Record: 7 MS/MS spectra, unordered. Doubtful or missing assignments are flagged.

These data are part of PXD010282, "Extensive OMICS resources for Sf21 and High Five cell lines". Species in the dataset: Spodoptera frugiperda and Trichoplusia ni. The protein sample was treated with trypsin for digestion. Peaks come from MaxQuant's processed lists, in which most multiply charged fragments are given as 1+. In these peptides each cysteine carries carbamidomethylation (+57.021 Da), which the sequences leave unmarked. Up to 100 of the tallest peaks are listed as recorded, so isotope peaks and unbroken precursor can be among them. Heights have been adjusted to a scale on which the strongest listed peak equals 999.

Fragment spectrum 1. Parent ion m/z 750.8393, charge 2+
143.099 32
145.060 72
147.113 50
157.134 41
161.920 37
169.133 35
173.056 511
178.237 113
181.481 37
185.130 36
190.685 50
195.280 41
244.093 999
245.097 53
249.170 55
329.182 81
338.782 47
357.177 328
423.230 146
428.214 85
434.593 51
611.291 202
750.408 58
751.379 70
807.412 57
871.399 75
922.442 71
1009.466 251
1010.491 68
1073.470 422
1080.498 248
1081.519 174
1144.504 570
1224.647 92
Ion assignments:
147.113,y(1) +K
611.291,y(5)
871.399,y(7) +LM(ox)
1073.470,y(9) +SD
1144.504,y(10) +A
173.056,b(1) +(carb)-E
244.093,b(2) +A
357.177,b(3) +L
428.214,b(4) +A
807.412,y(7)-CH4SO
1009.466,y(9)-CH4SO
1080.498,y(10)-CH4SO
145.060,a(1)
329.182,a(3)
157.134,internal AL-CO
185.130,internal AL
245.097,b(2) iso1
Top candidate: (carb)-EALASDLM(ox)GMFEK - strong, 90%

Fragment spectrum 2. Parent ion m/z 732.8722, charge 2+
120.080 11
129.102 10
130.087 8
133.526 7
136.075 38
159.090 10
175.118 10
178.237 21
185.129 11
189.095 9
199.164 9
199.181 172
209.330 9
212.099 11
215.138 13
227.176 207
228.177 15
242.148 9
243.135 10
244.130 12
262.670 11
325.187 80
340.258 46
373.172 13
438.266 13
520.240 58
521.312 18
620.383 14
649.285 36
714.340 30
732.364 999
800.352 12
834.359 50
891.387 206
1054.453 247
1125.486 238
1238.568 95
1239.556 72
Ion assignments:
244.130,y(2) +D(-h2o)K
373.172,y(3) +E
520.240,y(4) +F
649.285,y(5) +E
834.359,y(7) +GQ
891.387,y(8) +G
1054.453,y(9) +Y
1125.486,y(10) +A
1238.568,y(11) +L
227.176,b(2) +LL
340.258,b(3) +L
129.102,y(1)-H2O
130.087,y(1)-NH3
199.181,a(2)
185.129,internal LA
120.080,Imm-F
136.075,Imm-Y
228.177,b(2) iso1
Top candidate: LLLAYGGQEFED(-h2o)K - moderate, 80%; else LLLAYGGQEFE(-h2o)DK - very weak, 10%
The doubt is over which residue is modified.

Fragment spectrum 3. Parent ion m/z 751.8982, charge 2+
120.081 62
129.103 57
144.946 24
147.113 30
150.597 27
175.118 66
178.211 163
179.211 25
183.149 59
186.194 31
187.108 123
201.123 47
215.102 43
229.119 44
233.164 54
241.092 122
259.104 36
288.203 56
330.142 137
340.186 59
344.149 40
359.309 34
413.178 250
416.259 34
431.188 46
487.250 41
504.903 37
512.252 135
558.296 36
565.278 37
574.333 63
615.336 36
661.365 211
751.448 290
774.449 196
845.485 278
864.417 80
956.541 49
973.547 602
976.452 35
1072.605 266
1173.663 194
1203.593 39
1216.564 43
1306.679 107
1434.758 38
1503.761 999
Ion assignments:
175.118,y(1) +R
288.203,y(2) +L
416.259,y(4) +GA
574.333,y(6) +GT
661.365,y(7) +S
774.449,y(8) +L
845.485,y(9) +A
973.547,y(10) +Q
1072.605,y(11) +V
1173.663,y(12) +T
259.104,b(2) +(carb)-TN
330.142,b(3) +A
431.188,b(4) +T
241.092,b(2)-H2O
413.178,b(4)-H2O
512.252,b(5)-H2O
201.123,internal TV
Top candidate: (carb)-TNATVQALSGTGALR - strong, 90%

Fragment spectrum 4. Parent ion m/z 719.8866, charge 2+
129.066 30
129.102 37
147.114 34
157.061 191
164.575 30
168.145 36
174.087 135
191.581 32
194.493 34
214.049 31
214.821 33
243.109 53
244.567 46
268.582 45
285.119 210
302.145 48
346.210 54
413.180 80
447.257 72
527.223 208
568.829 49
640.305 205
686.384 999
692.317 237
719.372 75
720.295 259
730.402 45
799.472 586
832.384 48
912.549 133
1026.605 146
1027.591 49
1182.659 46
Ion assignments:
147.114,y(1) +K
346.210,y(4) +GAA
447.257,y(5) +T
686.384,y(8) +PAA
799.472,y(9) +I
912.549,y(10) +I
1026.605,y(11) +N
157.061,b(2) +(fo)-GA
285.119,b(3) +Q
413.180,b(4) +Q
527.223,b(5) +N
640.305,b(6) +I
129.102,y(1)-H2O
568.829,y(12)-H2O++
129.066,a(2)
243.109,internal QN
Top candidate: (fo)-GAQQNIIPAATGAAK - strong, 90%

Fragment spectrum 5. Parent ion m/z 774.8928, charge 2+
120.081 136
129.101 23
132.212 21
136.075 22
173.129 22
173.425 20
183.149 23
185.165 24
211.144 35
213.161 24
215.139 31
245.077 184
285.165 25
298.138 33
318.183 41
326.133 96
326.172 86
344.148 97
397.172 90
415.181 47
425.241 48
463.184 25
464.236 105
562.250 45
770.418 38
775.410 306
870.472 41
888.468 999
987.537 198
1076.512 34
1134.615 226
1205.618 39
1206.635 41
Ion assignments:
464.236,y(4)
888.468,y(8)
987.537,y(9) +V
1134.615,y(10) +F
245.077,b(2) +EN(deam)
344.148,b(3) +V
415.181,b(4) +A
562.250,b(5) +F
129.101,y(1)-H2O
326.133,b(3)-H2O
397.172,b(4)-H2O
183.149,internal PI-CO
211.144,internal PI
318.183,internal VAF
326.172,internal PID
425.241,internal VPID
120.081,Imm-F
Top candidate: EN(deam)VAFVPIDVTSEK - strong, 90%

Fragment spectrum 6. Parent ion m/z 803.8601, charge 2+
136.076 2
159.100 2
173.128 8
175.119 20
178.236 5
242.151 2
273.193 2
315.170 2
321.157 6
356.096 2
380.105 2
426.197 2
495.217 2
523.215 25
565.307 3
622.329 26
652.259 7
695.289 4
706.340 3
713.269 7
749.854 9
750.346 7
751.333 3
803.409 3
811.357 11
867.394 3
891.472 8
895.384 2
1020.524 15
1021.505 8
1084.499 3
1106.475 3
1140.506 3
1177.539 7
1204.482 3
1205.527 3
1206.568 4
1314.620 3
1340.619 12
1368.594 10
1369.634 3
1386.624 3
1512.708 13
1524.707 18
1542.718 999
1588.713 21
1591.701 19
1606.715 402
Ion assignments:
175.119,y(1) +R
565.307,y(5)
1084.499,y(10)
315.170,b(3) +SIN
523.215,b(5) +AD(na)
652.259,b(6) +E
895.384,b(9) +AAT
321.157,y(2)-NH3
867.394,y(8)-NH3
891.472,y(9)-CH4SO
1204.482,y(11)-NH3
695.289,y(13)-NH3++
751.333,y(14)-H2O++
1106.475,b(12)-CH4SO
173.128,a(2)
495.217,a(5)
1606.715,parent
136.076,Imm-Y
Top candidate: SINADEAATM(ox)GAVYR plus a sodium ion in place of a proton (+21.982 Da), site not determined - weak, 40%; else another sequence or form - weak, 60%

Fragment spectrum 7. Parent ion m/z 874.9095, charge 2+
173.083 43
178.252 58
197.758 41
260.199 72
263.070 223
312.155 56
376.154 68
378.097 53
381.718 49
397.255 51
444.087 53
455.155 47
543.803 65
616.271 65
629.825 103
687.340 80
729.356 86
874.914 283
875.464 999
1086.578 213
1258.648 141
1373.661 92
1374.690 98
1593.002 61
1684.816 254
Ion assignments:
260.199,y(2) +LK
1086.578,y(9)
543.803,y(9)++
1258.648,y(11) +GD
629.825,y(11)++
1373.661,y(12) +N(deam)
687.340,y(12)++
263.070,b(2) +M(ox)D
376.154,b(3) +L
312.155,b(3)-CH4SO
874.914,parent++
Top candidate: M(ox)DLN(deam)GDGQIDRQELK - weak, 55%; else another sequence or form - weak, 45%